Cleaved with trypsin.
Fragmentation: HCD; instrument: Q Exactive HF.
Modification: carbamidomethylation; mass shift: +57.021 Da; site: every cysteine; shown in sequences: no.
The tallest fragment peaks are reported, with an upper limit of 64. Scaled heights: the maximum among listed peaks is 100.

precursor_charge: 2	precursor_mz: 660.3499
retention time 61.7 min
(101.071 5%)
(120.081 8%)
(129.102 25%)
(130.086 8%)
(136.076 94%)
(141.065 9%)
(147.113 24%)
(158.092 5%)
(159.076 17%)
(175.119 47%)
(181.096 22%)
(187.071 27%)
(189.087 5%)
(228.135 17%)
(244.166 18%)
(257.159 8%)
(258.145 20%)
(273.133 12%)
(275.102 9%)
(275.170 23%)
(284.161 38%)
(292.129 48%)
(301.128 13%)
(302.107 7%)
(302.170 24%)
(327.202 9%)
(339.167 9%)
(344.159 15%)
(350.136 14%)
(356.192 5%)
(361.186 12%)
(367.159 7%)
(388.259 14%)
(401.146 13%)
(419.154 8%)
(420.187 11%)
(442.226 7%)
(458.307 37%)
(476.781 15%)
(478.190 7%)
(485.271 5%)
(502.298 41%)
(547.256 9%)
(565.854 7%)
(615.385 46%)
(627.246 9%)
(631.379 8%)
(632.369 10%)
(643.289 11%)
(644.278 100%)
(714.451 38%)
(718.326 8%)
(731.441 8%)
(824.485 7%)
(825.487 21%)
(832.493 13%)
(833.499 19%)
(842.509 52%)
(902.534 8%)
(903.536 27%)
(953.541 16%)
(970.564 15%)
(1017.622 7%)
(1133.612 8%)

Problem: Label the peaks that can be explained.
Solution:
- y1 +K, 147.113
- y2 +Q, 275.170
- y3 +I, 388.259
- y4 +N, 502.298
- y5 +L, 615.385
- y6 +V, 714.451
- y7 +Q, 842.509
- y8 +Q, 970.564
- y9 +Y, 1133.612
- b2 +GE, 187.071
- b3 +Y, 350.136
- b4 +Q, 478.190
- y1-H2O, 129.102
- y1-NH3, 130.086
- y2-H2O, 257.159
- y2-NH3, 258.145
- y4-NH3, 485.271
- y7-NH3, 825.487
- y8-NH3, 953.541
- a2, 159.076
- internal QV, 228.135
- internal YQ, 292.129
- internal VLN, 327.202
- internal QQV, 356.192
- internal YQQ, 420.187
- immonium Q, 101.071
- immonium Y, 136.076

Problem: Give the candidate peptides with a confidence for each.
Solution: GEYQQVLNIQK
Probability correct: 0.99
Other candidates: none

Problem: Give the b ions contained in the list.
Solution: b2, b3 and b4.

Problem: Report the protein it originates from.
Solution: Metal ABC transporter substrate-binding protein (BSQ49_11100, A0A3Q8CEK1, Liquorilactobacillus hordei), residues 277 to 287.

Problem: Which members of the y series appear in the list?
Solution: y1, y2, y3, y4, y5, y6, y7, y8 and y9.

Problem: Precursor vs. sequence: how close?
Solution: The expected m/z is 660.3513, making the error -2.2 ppm.